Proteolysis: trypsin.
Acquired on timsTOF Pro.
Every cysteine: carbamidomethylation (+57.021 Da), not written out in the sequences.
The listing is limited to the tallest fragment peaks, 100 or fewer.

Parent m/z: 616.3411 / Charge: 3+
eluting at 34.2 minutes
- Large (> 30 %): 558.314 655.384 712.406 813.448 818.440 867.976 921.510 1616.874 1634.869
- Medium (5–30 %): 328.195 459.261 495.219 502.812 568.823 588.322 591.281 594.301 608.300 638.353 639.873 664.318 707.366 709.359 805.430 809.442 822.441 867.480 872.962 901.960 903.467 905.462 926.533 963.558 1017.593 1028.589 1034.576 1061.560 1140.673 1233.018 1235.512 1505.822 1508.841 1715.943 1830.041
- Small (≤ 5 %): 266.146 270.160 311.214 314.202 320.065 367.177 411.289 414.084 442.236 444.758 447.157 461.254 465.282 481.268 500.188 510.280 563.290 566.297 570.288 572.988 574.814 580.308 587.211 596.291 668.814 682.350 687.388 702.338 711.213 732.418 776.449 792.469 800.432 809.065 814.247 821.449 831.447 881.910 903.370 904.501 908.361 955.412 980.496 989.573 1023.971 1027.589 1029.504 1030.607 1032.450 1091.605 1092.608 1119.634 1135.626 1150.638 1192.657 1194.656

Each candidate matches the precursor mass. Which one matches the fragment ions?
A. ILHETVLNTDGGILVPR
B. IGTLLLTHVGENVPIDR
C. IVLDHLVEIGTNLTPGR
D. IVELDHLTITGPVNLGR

Answer: D, IVELDHLTITGPVNLGR. Matches among the b and y ions: 1 for A, 1 for B, 2 for C and 17 for D.

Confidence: very strong, 99%
Ion assignments: y4 at 459.261 | y6 at 655.384 | y6 2+ at 328.195 | y7 at 712.406 | y8 at 813.448 | y9 at 926.533 | y10 at 1027.589 | y11 at 1140.673 | y14 at 1505.822 | y15 at 1634.869 | y16 2+ at 867.480 | b6 at 707.366 | b8 at 921.510 | b8 2+ at 461.254 | b9 at 1034.576 | b10 at 1135.626 | b11 at 1192.657 | y4-NH3 at 442.236 | y6-NH3 at 638.353 | y15-H2O at 1616.874 | y15-NH3 2+ at 809.442 | y16-H2O at 1715.943 | a3 at 314.202 | int ELDH at 495.219